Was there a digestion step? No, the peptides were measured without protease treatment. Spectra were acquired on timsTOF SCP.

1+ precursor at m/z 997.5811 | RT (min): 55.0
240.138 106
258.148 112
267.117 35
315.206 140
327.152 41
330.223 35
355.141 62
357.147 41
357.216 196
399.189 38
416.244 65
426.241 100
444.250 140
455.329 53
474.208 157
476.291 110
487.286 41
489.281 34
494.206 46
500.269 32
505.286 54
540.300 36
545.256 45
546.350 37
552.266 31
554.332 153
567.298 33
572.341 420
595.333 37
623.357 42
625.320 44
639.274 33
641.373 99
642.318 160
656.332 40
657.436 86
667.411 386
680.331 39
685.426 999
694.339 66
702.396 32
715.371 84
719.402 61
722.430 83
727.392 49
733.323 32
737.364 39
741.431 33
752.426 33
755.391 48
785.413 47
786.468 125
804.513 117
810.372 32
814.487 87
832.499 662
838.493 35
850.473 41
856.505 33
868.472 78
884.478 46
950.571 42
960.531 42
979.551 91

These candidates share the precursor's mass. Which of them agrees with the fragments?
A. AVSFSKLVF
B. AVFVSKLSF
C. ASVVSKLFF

Option C.

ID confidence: 99%
Labelled peaks: 258.148: b3 | 315.206: int. VSK | 357.216: b4 | 426.241: y3 | 444.250: b5 | 476.291: int. SKLF | 554.332: y4 | 572.341: b6 | 623.357: y5-H2O | 641.373: y5 | 657.436: a7 | 667.411: b7-H2O | 685.426: b7 | 722.430: y6-H2O | 804.513: a8 | 814.487: b8-H2O | 832.499: b8 | 979.551: precursor-H2O